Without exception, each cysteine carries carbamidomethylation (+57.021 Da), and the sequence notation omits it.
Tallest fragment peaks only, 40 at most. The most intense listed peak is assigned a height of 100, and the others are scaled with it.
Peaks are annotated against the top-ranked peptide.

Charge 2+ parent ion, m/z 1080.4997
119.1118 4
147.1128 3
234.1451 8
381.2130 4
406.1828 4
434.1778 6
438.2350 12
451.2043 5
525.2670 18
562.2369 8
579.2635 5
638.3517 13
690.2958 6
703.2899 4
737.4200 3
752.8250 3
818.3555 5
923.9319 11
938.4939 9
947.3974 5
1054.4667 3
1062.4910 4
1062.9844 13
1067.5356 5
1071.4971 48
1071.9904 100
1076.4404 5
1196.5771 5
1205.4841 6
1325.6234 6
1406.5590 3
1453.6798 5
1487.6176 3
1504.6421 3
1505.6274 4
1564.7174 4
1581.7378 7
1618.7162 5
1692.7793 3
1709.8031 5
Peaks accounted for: {"147.11": "y_1", "234.15": "y_2", "381.21": "y_3", "438.24": "y_4", "525.27": "y_5", "638.35": "y_6", "737.42": "y_7", "938.49": "y_10", "1067.54": "y_11", "1196.58": "y_12", "1325.62": "y_13", "1453.68": "y_14", "1581.74": "y_15", "1709.80": "y_16", "923.93": "y_17++", "451.20": "b_4", "579.26": "b_5", "1564.72": "y_15-NH3", "1692.78": "y_16-NH3", "434.18": "b_4-NH3", "562.24": "b_5-NH3", "690.30": "b_6-NH3", "947.40": "b_8-NH3", "1076.44": "b_9-NH3", "1205.48": "b_10-NH3", "1406.56": "b_13-NH3", "703.29": "b_13-H2O++", "1504.64": "b_14-H2O", "1505.63": "b_14-NH3", "752.83": "b_14-H2O++", "1618.72": "b_15-NH3", "1071.50": "p-H2O++", "1071.99": "p-NH3++"}
Sequences that fit:
1. QGQHQQQEEEGGSVLSGFSK (confidence 99%)
Formula: C89H138N28O35 | Monoisotopic mass: 2158.9879 Da | From protein: Cupin type-1 domain-containing protein (GLYMA_13G123500, A0A0R0GMV1)

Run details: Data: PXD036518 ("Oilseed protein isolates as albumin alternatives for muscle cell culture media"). Recorded for this sample: organism: Glycine max; material: soybean protein isolate; extract: alkaline extraction, acid precipitation, soluble at pH 7.2, ultrafiltration 3 kDa. enzyme=trypsin. Acquisition: HCD on Orbitrap Exploris 480.